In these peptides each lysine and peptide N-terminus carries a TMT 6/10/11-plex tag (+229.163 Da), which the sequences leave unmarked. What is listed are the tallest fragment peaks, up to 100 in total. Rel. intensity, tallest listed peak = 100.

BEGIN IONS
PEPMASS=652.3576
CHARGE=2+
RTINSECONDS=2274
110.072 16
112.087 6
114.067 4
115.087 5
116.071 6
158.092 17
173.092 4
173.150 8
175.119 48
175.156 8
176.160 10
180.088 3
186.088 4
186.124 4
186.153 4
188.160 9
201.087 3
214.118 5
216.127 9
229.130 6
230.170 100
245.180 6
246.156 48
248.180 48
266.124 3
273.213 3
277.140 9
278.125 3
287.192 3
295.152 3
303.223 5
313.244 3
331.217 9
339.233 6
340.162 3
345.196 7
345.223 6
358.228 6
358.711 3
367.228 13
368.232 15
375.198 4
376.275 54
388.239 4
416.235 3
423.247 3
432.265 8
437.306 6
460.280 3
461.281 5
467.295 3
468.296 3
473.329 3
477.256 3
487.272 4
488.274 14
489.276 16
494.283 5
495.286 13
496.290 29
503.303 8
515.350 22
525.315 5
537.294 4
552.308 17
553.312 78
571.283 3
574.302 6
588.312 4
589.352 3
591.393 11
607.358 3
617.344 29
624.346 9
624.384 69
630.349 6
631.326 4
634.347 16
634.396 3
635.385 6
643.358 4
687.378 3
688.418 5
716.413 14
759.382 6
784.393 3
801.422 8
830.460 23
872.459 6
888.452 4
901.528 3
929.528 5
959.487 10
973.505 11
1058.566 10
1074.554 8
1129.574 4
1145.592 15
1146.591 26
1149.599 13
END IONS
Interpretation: TTANVNVEAR
Conf.: very strong
Modifications: only the fixed ones; Chemical formula: C51[13C]4H95N16[15N]O19; Precursor error: -6.8 ppm; Share of listed intensity explained: 34%; Order taken from the database: none
Explained peaks: 112.087 (imm(R-NH3)) | 158.092 (y1-NH3+) | 175.119 (y1+) | 229.130 (y2-NH3+) | 230.170 (tag ion) | 246.156 (y2+) | 303.223 (a1+) | 331.217 (b1+) | 375.198 (y3+) | 432.265 (b2+) | 503.303 (b3+) | 571.283 (y5-NH3+) | 588.312 (y5+) | 589.352 (a4+) | 617.344 (b4+) | 643.358 (parent-H2O++) | 687.378 (y6+) | 688.418 (a5+) | 716.413 (b5+) | 784.393 (y7-NH3+) | 801.422 (y7+) | 830.460 (b6+) | 872.459 (y8+) | 901.528 (a7+) | 929.528 (b7+) | 973.505 (y9+) | 1058.566 (b8+)

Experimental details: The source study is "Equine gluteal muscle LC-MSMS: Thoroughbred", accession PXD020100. Sample origin: Equus caballus. Sample conditions: strain: Thoroughbred; material: gluteus medius muscle; mixed groups: 5 RER-susceptible and 5 control horses in one TMT11 multiplex. The sample was digested using trypsin. The mass spectrometer was Q Exactive HF.